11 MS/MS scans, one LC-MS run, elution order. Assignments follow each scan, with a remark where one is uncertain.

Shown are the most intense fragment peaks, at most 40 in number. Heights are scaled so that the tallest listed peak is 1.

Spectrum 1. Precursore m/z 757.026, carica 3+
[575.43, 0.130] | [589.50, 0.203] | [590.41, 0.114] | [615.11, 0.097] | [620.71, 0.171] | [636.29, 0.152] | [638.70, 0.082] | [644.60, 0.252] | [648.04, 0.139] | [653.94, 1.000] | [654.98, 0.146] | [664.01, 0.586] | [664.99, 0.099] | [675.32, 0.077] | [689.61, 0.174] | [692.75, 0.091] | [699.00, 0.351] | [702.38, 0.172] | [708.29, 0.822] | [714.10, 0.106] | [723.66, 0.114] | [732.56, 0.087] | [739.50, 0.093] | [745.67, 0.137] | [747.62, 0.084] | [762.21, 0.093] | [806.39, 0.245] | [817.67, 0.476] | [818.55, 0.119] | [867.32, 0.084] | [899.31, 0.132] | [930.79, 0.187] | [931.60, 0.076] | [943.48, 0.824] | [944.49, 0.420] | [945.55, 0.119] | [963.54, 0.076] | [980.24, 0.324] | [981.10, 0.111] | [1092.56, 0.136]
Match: unassigned

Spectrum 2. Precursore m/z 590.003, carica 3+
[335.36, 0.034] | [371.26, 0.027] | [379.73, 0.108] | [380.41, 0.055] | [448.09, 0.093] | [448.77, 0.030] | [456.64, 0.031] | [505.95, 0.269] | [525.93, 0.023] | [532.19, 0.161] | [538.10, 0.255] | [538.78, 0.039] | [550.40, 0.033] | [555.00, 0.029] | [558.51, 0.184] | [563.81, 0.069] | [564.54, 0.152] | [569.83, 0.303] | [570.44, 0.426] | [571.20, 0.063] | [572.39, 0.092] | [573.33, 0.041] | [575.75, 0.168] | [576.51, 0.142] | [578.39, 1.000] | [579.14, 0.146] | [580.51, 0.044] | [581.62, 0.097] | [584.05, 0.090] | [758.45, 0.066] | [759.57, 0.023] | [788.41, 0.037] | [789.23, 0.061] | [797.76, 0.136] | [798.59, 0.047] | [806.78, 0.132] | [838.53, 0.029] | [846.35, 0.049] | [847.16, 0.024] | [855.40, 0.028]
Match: RSVIGRPEDQRVTVR
Est. probability: 0.85
Other contenders: none in contention
Modified residues: none
Cleavages seen: 5 of 14
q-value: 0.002
Protein match: Large ribosomal subunit protein uL30 (rpmD, P19947)
Location: 10-24
Organism: Bacillus subtilis
Annotation:
| m/z | ion |
|---|---|
| 379.73 | y6(2+) |
| 448.09 | b8(2+) |
| 505.95 | b9(2+) |
| 532.19 | b14(3+) or y14-H2O(3+) |
| 538.10 | y14(3+) |
| 550.40 | y9(2+) |
| 569.83 | b10(2+) |
| 584.05 | p-H2O(3+) |
| 758.45 | y6 |
| 759.57 | y6 isotope |
| 797.76 | b14(2+) or y14-H2O(2+) |
| 806.78 | y14(2+) |

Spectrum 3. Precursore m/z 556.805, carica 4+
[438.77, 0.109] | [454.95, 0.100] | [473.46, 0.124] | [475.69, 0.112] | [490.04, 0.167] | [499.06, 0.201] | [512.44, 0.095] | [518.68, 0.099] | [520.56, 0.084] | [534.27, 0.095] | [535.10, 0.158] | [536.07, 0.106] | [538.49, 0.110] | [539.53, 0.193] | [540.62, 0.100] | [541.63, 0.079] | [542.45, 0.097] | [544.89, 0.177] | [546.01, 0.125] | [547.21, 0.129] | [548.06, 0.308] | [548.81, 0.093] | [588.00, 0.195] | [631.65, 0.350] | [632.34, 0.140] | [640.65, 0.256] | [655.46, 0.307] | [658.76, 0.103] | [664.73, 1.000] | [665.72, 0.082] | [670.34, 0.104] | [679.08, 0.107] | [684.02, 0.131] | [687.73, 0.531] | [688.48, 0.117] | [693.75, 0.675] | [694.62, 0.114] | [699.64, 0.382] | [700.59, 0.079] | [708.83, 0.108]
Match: RIAVVGLSDRPDRTSHMVSK
Est. probability: 0.40
Other contenders: none in contention
Annotation:
| m/z | ion |
|---|---|
| 631.65 | b17(3+) or b12-H2O(2+) |
| 640.65 | b12(2+) |
| 664.73 | b18(3+) |
| 693.75 | b19(3+) |

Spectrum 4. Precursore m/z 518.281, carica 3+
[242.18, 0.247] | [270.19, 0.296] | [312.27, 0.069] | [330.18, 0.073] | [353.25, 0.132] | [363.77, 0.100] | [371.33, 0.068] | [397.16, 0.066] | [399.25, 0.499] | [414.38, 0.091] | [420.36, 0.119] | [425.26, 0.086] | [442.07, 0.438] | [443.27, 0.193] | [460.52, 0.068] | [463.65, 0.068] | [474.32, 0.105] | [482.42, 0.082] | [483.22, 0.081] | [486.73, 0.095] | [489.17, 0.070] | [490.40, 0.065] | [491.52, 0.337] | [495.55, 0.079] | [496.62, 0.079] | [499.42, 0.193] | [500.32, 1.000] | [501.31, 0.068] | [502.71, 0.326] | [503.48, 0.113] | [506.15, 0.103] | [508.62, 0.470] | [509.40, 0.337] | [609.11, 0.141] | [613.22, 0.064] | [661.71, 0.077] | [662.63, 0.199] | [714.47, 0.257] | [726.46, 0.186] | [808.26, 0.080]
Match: no confident match

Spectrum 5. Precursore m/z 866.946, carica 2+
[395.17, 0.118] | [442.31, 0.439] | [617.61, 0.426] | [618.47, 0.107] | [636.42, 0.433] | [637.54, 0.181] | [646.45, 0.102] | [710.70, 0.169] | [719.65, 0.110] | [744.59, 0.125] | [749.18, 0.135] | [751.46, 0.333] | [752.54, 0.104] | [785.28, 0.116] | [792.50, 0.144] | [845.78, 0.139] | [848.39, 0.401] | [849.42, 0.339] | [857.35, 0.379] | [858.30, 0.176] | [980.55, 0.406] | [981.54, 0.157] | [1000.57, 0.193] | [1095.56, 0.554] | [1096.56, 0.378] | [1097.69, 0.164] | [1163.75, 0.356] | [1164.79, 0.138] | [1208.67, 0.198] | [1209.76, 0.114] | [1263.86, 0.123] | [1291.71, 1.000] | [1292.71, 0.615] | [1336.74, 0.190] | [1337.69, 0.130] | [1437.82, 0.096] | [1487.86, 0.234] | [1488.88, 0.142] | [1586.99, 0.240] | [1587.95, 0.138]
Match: GVVEDERGSAYQPVVK
Est. probability: 0.75
Other contenders: none in contention
Annotation:
| m/z | ion |
|---|---|
| 442.31 | y4 |
| 617.61 | y11(2+) |
| 646.45 | b12(2+) |
| 744.59 | b14(2+) |
| 785.28 | b7 or b15-H2O(2+) |
| 1000.57 | b10 |
| 1163.75 | b11 |
| 1164.79 | b11 isotope |
| 1291.71 | b12 |
| 1292.71 | b12 isotope |
| 1487.86 | b14 |
| 1488.88 | b14 isotope |
| 1586.99 | b15 |
| 1587.95 | b15 isotope |

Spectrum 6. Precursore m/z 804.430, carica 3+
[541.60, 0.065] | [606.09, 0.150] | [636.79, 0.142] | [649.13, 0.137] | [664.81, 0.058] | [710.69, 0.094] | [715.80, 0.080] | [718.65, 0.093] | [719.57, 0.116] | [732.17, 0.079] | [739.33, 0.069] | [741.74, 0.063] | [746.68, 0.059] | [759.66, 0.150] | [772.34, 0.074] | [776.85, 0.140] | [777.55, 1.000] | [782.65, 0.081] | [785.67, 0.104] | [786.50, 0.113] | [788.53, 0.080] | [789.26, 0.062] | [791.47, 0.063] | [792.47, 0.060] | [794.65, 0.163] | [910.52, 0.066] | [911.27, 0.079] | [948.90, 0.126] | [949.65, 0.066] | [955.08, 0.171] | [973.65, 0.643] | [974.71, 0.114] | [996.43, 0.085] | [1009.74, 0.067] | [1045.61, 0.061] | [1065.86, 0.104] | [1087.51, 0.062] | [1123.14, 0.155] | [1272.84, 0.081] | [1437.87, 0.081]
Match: not identified

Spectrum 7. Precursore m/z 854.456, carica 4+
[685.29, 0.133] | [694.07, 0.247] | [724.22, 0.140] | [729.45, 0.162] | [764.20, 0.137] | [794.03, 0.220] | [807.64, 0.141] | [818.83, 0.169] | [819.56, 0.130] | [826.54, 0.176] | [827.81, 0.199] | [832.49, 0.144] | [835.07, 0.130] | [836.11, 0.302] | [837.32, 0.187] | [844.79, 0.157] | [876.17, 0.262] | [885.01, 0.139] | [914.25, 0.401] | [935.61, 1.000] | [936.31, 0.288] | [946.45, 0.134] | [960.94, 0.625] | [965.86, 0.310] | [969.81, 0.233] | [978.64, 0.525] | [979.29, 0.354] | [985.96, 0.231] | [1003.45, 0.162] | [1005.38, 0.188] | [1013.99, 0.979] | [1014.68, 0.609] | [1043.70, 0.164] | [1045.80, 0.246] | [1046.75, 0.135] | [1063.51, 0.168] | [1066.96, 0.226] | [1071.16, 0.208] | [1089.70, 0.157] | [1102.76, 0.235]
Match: unassigned

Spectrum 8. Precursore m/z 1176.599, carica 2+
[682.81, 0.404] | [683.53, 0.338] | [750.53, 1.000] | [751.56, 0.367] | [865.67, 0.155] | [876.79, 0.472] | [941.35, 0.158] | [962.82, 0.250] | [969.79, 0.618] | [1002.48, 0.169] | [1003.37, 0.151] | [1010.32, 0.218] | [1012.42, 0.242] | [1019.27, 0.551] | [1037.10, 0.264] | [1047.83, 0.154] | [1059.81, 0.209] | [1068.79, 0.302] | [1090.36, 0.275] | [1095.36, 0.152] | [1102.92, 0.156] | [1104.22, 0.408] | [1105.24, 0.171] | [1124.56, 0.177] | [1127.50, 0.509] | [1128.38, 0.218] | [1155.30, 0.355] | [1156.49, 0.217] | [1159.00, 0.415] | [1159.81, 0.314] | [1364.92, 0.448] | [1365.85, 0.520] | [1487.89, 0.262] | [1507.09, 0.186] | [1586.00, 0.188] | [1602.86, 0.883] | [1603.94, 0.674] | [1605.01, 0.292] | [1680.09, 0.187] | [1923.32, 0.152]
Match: not identified

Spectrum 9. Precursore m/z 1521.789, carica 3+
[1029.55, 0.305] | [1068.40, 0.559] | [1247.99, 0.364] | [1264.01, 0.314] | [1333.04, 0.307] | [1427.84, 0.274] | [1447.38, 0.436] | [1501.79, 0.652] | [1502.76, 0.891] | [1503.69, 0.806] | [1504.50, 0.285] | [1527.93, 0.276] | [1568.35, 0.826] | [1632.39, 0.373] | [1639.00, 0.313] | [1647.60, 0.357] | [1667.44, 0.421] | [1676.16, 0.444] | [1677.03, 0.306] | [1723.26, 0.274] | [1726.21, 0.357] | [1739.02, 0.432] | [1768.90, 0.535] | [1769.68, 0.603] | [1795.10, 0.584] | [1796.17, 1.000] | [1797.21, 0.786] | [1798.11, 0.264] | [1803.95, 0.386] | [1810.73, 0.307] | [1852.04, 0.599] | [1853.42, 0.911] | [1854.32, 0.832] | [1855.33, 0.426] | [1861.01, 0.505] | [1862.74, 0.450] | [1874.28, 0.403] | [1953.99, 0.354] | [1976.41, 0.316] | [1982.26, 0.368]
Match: unidentified

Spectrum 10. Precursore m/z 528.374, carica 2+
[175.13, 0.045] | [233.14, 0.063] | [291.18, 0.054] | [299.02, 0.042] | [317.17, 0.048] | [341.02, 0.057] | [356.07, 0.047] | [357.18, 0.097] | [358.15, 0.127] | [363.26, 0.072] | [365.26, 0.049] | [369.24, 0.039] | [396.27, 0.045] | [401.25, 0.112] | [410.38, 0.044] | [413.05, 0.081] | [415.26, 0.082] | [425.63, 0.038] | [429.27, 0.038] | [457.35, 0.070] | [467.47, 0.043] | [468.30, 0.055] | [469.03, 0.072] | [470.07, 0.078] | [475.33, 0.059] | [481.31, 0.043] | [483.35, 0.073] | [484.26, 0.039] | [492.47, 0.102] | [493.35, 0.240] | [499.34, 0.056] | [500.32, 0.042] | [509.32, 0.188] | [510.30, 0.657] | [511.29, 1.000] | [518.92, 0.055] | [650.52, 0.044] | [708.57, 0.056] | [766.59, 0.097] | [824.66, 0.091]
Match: no confident match

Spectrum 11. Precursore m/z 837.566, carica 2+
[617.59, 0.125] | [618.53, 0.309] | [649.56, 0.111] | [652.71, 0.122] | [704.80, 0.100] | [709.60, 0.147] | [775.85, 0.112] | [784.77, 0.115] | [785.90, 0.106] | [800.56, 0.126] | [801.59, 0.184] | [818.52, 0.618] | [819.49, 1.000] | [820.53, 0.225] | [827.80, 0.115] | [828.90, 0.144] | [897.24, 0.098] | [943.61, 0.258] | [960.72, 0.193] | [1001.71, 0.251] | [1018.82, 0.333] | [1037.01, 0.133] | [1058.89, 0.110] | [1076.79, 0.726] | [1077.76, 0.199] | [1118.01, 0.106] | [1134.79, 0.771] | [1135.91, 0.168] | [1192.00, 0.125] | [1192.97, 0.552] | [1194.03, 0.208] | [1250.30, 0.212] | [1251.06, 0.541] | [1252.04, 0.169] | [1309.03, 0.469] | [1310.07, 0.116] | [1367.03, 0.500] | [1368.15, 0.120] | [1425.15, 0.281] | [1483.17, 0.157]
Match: no peptide assigned

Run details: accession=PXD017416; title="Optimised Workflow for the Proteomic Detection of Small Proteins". Sample from Bacillus subtilis subsp. subtilis str. 168. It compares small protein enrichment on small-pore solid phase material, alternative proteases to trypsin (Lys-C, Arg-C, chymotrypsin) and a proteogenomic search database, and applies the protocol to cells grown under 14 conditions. Recorded for this sample: strain: 168 trp+; material: cells (intracellular proteins); extract: Lys-C digest; method: LTQ Orbitrap Elite, CID. Peptides were produced with trypsin as the protease. The technique used to fragment the peptides was CID. Expect fragment mass errors of up to 0.5 m/z.